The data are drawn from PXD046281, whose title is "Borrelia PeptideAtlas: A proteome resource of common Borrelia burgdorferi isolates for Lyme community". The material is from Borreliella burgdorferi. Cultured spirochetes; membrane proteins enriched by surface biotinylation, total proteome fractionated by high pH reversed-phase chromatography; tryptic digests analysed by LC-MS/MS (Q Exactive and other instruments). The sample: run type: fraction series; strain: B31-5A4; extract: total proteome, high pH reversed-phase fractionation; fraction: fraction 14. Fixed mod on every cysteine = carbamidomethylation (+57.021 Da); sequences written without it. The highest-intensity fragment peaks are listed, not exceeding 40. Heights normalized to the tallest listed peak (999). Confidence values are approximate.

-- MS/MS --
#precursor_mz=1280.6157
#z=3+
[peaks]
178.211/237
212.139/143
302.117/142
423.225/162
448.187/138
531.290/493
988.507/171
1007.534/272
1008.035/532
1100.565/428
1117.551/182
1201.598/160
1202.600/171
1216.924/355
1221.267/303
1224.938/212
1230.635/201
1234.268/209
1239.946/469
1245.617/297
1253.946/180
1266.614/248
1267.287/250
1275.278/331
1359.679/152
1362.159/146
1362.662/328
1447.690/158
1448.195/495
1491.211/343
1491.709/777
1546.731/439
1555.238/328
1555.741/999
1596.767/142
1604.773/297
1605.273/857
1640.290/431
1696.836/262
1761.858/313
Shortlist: no confident match
Observed mass: 3838.825 Da